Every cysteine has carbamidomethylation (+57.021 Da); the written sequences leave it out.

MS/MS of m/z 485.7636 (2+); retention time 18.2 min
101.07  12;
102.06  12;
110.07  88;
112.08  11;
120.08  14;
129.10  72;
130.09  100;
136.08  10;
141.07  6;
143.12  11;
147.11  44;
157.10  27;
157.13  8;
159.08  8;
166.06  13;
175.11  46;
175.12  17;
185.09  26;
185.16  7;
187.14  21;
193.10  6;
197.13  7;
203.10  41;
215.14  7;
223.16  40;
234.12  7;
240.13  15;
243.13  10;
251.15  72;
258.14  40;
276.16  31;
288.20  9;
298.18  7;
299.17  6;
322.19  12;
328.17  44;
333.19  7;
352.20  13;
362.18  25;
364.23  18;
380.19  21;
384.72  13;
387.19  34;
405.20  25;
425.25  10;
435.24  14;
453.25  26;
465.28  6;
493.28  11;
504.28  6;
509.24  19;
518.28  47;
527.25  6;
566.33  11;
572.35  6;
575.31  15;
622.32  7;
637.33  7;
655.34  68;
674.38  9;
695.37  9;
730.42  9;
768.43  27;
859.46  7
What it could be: {"TTIHIEEK": "near certain"}
Chemical formula: C42H71N11O15; Calculated monoisotopic mass: 969.5131 Da; Error: -0.5 ppm; Explained intensity: 80%; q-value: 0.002; Neutral mass: 969.513 Da; Specificity: one end was not made by the enzyme; Order not fixed by the main ion series: none
Fragment ions: E immonium (102.06) | H immonium (110.07) | y1-18 (129.10) | y1-17 (130.09) | y1 (147.11) | a2 (175.11) | b2-18 (185.09) | int. TI-28 (187.14) | int. TI-18 (197.13) | b2 (203.10) | int. TI (215.14) | int. IH-28 (223.16) | int. IE (243.13) | int. IH (251.15) | y2-18 (258.14) | y2 (276.16) | b3-18 (298.18) | y5^2 (328.17) | int. TIH (352.20) | int. HIE-18 (362.18) | int. IHI (364.23) | int. HIE (380.19) | y6^2 (384.72) | y3-18 (387.19) | y3 (405.20) | a4 (425.25) | y7^2 (435.24) | b4 (453.25) | int. TIHI (465.28) | int. IHIE (493.28) | int. HIEE (509.24) | y4 (518.28) | b5 (566.33) | y5-18 (637.33) | y5 (655.34) | b6 (695.37) | y6 (768.43)

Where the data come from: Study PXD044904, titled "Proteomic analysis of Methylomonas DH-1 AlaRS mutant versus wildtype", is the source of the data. The sample derives from Methylomonas sp. Digest: trypsin. Instrument = Q Exactive Plus; fragmentation = HCD.